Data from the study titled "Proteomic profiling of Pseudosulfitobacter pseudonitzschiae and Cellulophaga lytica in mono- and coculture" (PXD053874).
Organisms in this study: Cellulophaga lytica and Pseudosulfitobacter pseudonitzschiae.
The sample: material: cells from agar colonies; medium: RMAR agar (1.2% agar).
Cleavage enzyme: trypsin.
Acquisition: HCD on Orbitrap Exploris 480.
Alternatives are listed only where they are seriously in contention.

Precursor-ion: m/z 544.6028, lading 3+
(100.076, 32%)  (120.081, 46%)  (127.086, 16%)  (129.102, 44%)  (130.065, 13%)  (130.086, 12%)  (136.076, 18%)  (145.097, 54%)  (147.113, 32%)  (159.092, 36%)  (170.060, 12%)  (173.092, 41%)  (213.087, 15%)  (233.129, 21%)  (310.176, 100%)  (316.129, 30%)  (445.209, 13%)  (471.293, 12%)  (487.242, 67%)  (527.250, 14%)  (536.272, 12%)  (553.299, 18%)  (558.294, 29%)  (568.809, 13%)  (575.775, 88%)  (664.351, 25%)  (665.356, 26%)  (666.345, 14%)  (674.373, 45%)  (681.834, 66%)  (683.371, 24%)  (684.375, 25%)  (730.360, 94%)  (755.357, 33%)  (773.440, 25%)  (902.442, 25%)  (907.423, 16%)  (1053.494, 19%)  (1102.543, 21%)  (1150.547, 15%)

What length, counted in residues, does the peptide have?
It contains 14 residues.

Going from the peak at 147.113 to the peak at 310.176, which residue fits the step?
With a residue mass of 163.063, tyrosine (Y) matches the gap of 163.063.

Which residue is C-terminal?
Lysine, K.

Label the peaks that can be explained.
- 147.113: y1
- 310.176: y2
- 553.299: y4
- 755.357: y6
- 1102.543: y9
- 681.834: y11++
- 730.360: y12++
- 487.242: y12+++
- 173.092: b2
- 129.102: y1-H2O
- 130.086: y1-NH3
- 536.272: y4-NH3
- 145.097: a2
- 445.209: int. PPYS
- 558.294: int. PPYSL
- 120.081: F immonium
- 136.076: Y immonium

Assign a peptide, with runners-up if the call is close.
ATPPYSLFSDKDYK, probability 99%